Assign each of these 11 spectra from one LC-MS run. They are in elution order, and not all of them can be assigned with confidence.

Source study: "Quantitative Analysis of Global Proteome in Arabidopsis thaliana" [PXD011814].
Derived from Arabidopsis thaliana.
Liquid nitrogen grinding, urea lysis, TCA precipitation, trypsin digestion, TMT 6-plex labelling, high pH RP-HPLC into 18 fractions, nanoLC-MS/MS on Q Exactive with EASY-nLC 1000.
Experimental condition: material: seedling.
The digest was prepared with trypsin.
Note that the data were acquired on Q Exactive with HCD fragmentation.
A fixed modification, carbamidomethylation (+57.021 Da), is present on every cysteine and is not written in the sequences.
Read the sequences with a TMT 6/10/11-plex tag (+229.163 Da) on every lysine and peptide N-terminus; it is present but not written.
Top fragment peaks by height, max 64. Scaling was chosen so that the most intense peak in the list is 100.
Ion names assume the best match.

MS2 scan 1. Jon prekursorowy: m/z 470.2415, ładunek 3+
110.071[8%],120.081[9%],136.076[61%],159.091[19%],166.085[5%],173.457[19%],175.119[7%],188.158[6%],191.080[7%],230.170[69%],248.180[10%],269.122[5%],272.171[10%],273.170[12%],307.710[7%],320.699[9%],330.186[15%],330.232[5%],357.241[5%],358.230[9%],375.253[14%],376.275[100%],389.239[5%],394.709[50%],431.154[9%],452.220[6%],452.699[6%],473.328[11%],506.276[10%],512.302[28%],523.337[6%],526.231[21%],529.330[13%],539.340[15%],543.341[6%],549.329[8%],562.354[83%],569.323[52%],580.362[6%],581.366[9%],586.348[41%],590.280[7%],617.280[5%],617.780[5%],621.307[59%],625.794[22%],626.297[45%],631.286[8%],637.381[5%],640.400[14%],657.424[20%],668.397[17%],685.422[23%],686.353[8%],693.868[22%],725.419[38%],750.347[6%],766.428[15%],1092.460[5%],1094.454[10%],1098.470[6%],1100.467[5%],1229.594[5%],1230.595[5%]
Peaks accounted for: imm F = 120.081; cleaved tag = 230.170; y1 = 376.275; y4++ = 394.709; y5++ = 452.220; b2 = 506.276; y2 = 523.337; b3 = 621.307; y3 = 637.381
Suggested sequence: FEDENFK + a sodium ion in place of a proton (+21.982 Da) (site open) - probable
Taxon: Arabidopsis thaliana

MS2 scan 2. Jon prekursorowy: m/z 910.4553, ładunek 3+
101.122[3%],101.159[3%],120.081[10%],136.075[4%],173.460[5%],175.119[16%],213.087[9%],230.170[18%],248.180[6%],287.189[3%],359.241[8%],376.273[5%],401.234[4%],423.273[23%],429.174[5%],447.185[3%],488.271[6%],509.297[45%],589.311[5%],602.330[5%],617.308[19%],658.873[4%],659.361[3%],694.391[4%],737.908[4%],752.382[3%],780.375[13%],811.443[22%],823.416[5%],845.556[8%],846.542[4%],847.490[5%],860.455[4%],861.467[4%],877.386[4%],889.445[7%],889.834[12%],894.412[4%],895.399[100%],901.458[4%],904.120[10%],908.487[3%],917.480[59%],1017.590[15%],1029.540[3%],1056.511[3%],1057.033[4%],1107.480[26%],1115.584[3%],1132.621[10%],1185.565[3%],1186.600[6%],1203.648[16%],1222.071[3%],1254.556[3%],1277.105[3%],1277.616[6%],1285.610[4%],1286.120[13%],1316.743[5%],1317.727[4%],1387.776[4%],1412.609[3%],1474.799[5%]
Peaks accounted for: imm F = 120.081; imm Y = 136.075; y1 = 175.119; internal DP = 213.087; cleaved tag = 230.170; b1 = 287.189; y3 = 359.241; b2 = 401.234; y5++ = 423.273; internal PDFS = 447.185; b3 = 488.271; y7++ = 509.297; a4 = 589.311; y9++ = 602.330; b4 = 617.308; y10++ = 658.873; internal GDKE = 659.361; y11++ = 694.391; y12++ = 737.908; a5 = 752.382; b5 = 780.375; y13++ = 811.443; b6-H2O = 877.386; b6 = 895.399; prec-H2O+++ = 904.120; y15-H2O++ = 908.487; y15++ = 917.480; y7 = 1017.590; b8 = 1107.480; y8-NH3 = 1115.584; y8 = 1132.621; b18++ = 1185.565; y9 = 1203.648; b9 = 1254.556; b20++ = 1277.616; y10 = 1316.743; y11 = 1387.776; b11 = 1412.609; y12 = 1474.799
Suggested sequence: GNSEYDPDFSAIADGDKEALR selected as M+1 - confident
Order not fixed by the main ion series: P7-D8, G15-D16, K17-E18, A19-L20

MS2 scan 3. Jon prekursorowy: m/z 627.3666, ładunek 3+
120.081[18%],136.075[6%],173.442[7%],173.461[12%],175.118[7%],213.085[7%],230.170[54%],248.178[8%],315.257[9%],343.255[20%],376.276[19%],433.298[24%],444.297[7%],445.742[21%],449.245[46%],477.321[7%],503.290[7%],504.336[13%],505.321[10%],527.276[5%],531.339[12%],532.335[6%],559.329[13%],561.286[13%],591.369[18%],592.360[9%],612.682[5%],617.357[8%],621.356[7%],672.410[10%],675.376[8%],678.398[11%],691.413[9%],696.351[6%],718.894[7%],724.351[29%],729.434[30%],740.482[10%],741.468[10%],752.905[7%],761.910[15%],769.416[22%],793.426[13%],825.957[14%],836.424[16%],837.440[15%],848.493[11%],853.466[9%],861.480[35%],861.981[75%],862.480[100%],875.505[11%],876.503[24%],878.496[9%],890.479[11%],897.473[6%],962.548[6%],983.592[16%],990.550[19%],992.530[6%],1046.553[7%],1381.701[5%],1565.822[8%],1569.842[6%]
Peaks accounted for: nothing assigned
Suggested sequence: no confident match

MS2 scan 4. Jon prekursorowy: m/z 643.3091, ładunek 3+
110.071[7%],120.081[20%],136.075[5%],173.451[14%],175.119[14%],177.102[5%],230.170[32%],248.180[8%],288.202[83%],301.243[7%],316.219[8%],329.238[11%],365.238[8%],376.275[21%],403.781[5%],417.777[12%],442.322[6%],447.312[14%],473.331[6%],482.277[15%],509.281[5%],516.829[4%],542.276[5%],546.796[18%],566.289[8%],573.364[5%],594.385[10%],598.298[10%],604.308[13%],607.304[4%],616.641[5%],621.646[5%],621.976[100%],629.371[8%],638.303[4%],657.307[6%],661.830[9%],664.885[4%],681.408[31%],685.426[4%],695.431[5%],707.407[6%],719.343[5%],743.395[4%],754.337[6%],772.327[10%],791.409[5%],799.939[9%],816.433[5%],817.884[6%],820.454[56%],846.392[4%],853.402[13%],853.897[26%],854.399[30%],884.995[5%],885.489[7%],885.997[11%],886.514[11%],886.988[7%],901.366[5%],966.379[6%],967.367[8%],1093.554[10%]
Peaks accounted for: imm F = 120.081; cleaved tag = 230.170; a1 = 316.219; y1 = 376.275; y2 = 447.312; b3-CH4SO = 542.276; y7++ = 546.796; y3 = 594.385; y8++ = 604.308; prec-CH4SO+++ = 621.976; b4-CH4SO = 657.307; y9++ = 661.830; y4 = 695.431; y10++ = 719.343; b5-CH4SO = 772.327
Suggested sequence: NM[+15.9949]DDDEVFTFAK and a sodium ion in place of a proton (+21.982 Da), position not fixed by the fragments - likely

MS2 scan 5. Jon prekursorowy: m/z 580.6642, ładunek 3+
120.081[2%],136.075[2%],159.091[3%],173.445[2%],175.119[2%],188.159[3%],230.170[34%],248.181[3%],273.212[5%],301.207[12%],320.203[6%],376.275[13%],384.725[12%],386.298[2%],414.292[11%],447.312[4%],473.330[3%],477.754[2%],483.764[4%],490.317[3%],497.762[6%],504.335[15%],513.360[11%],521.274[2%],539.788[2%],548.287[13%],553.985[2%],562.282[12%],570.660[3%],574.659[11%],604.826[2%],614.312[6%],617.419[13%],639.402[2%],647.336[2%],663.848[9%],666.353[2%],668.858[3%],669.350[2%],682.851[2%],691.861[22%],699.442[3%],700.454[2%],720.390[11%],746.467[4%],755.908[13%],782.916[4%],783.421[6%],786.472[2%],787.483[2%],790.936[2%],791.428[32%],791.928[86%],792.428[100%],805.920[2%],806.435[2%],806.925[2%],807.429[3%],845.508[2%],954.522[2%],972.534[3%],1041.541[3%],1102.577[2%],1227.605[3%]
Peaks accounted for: imm W = 159.091; cleaved tag = 230.170; a1 = 273.212; b1 = 301.207; y1 = 376.275; y5++ = 384.725; a2 = 386.298; b2 = 414.292; y2 = 447.312; y7++ = 477.754; y3 = 504.335; b3 = 513.360; y8++ = 521.274; prec-H2O+++ = 574.659; y9++ = 614.312; y4 = 617.419; y10++ = 663.848; b4 = 699.442; y11++ = 720.390; b5 = 786.472; b7 = 972.534; y8 = 1041.541
Suggested sequence: AIVWSGEELGAK with a sodium ion in place of a proton (+21.982 Da) (unlocalised) - probable

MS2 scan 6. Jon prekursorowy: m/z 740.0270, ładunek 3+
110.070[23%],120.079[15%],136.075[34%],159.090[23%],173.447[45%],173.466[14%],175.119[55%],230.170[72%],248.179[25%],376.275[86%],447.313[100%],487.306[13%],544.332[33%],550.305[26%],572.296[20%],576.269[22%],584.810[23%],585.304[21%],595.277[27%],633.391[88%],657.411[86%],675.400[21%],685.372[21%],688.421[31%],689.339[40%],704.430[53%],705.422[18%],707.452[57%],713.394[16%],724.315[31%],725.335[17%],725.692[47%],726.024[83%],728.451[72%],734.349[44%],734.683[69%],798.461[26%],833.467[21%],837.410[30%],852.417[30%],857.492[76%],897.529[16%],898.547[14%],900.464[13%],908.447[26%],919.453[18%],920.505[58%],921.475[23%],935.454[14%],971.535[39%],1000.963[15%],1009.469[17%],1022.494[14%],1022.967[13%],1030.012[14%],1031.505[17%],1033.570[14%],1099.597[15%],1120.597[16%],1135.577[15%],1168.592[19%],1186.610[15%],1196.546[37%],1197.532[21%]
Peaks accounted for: imm F = 120.079; imm Y = 136.075; y1 = 175.119; cleaved tag = 230.170; b3 = 576.269; y5 = 595.277; b4 = 689.339; y6 = 724.315; y7 = 837.410; b5 = 852.417; y8 = 908.447; b6-H2O = 935.454; y11 = 1135.577; b9 = 1196.546
Suggested sequence: ECGIYTEGGLAIEGSEFR selected as M+1 - confident
Order not fixed by the main ion series: E1-G3, T6-E7, G14-F17

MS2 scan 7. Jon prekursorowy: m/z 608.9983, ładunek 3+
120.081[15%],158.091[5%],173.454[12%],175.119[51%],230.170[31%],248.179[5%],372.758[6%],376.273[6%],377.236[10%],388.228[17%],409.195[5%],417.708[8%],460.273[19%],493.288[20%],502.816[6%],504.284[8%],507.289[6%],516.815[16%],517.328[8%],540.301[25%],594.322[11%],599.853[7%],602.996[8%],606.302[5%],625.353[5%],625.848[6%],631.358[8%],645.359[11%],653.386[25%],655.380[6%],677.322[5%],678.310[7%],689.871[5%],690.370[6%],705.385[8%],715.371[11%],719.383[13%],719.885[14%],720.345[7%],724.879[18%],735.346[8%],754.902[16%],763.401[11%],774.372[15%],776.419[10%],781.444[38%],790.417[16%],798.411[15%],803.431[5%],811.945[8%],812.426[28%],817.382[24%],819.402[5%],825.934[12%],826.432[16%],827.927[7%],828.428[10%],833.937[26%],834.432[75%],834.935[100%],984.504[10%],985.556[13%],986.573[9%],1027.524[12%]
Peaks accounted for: imm F = 120.081; y1-NH3 = 158.091; y1 = 175.119; cleaved tag = 230.170; b1 = 377.236; y4 = 388.228; y8-NH3++ = 409.195; y8++ = 417.708; b2 = 540.301; prec-H2O+++ = 602.996; b3 = 653.386; y13++ = 724.879; b4 = 781.444; y8-NH3 = 817.382; y10-NH3 = 1027.524
Suggested sequence: FYLQPLPPTEAAAR and a sodium ion in place of a proton (+21.982 Da), position not fixed by the fragments - probable

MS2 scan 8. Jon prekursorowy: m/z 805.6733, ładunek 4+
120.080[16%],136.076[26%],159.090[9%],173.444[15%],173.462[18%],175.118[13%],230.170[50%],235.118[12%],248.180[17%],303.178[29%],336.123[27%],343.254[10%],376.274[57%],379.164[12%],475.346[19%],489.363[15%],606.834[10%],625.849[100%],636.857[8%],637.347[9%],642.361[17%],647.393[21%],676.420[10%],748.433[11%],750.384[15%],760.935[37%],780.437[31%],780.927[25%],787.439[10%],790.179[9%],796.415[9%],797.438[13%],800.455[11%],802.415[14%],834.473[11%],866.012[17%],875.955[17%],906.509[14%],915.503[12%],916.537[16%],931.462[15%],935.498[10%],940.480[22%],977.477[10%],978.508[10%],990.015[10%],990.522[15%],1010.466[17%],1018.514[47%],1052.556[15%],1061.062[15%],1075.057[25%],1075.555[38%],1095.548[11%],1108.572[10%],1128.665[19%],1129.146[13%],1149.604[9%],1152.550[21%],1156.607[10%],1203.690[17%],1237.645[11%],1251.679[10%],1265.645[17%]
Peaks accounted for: imm F = 120.080; imm Y = 136.076; cleaved tag = 230.170; y1 = 376.274; y2 = 475.346; y4 = 647.393; y5 = 748.433; y6-H2O = 787.439; b14++ = 875.955; y7 = 906.509; b15-H2O++ = 931.462; b15++ = 940.480; b16++ = 990.015; b16++ M+1 = 990.522; b17++ = 1018.514; y8-NH3 = 1052.556; b18++ = 1075.057; y19++ = 1075.555; b8-NH3 = 1108.572; b19++ = 1156.607; b10-H2O = 1265.645
Suggested sequence: QIFSEFSGGTRPVDEVGLYTGTGDVK selected as M+2 - probable
Order not fixed by the main ion series: Q1-S7, G8-D14, T20-G21, G23-D24

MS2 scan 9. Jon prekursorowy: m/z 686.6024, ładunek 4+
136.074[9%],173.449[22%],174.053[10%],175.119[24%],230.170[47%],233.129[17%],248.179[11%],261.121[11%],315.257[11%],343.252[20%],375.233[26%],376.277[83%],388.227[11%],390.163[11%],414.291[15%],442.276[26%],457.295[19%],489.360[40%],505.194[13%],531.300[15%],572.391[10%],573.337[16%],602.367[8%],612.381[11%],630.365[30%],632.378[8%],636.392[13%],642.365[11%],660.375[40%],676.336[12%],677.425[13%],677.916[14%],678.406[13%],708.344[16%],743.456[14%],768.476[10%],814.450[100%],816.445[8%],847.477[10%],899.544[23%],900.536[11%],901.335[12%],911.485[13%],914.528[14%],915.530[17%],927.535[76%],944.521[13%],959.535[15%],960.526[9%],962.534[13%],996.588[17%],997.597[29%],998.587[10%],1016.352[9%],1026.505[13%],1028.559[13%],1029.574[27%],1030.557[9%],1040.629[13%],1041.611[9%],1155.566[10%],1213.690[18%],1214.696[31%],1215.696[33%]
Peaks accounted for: imm Y = 136.074; cleaved tag = 230.170; a1 = 315.257; b1 = 343.252; y1 = 376.277; internal PYE = 390.163; y2 = 489.360; internal PYED = 505.194; b3 = 573.337; a4 = 632.378; y3 = 636.392; b4-H2O = 642.365; b4 = 660.375; y9-CH4SO++ = 676.336; y9++ = 708.344; b6 = 814.450; a7 = 899.544; y5 = 911.485; b7 = 927.535; y6 = 1026.505; b8 = 1040.629; y7 = 1155.566
Suggested sequence: LTESPGLINSSPYEDGW[+31.9898]M[+15.9949]IK - probable
Error: -0.8 ppm
Order not fixed by the main ion series: T2-E3, P5-G6, N9-S11, P12-Y13, G16-W17

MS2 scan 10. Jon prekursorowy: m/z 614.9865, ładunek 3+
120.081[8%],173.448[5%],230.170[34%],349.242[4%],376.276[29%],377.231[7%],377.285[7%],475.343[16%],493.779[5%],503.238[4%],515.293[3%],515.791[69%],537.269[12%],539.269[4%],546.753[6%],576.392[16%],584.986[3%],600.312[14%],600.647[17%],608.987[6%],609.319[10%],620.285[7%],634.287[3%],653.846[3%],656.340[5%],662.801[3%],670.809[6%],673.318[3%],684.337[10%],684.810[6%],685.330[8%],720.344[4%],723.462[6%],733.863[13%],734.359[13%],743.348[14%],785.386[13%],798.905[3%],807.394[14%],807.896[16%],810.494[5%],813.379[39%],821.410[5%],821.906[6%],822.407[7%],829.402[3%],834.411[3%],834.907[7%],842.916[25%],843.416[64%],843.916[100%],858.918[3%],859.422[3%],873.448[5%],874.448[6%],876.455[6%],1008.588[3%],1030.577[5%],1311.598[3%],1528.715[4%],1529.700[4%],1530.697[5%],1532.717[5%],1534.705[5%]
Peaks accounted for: nothing assigned
Suggested sequence: unidentified

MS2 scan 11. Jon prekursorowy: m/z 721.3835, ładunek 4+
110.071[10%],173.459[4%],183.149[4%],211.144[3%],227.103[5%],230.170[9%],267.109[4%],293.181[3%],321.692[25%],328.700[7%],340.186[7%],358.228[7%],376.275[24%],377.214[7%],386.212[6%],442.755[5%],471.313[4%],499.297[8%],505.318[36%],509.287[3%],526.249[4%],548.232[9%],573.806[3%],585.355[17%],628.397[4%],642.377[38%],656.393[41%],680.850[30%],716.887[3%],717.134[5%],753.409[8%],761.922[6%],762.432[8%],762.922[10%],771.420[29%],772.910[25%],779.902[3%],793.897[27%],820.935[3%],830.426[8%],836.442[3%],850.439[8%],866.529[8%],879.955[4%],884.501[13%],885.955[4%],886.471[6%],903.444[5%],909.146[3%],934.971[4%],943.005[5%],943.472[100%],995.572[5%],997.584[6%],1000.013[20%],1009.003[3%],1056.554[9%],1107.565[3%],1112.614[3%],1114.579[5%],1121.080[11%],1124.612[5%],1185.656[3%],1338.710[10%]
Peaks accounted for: imm H = 110.071; internal PL-CO = 183.149; internal PL = 211.144; internal PE = 227.103; cleaved tag = 230.170; internal EH = 267.109; y3++ = 321.692; internal PLE = 340.186; b1 = 358.228; y1 = 376.275; y4++ = 386.212; y5++ = 442.755; b2 = 471.313; y6++ = 499.297; y2 = 505.318; internal PEIAD = 526.249; b3 = 585.355; a4 = 628.397; y3 = 642.377; b4 = 656.393; prec-H2O++++ = 716.887; prec-NH3++++ = 717.134; y4-H2O = 753.409; y11++ = 761.922; y4 = 771.420; y12++ = 830.426; b6 = 866.529; y13++ = 879.955; y5 = 884.501; b7 = 995.572; y6 = 997.584; y15++ = 1009.003; y7 = 1112.614; b8 = 1124.612
Suggested sequence: QLNAPLEEVDPEIADIIEHEK + a sodium ion in place of a proton (+21.982 Da) (site open) - probable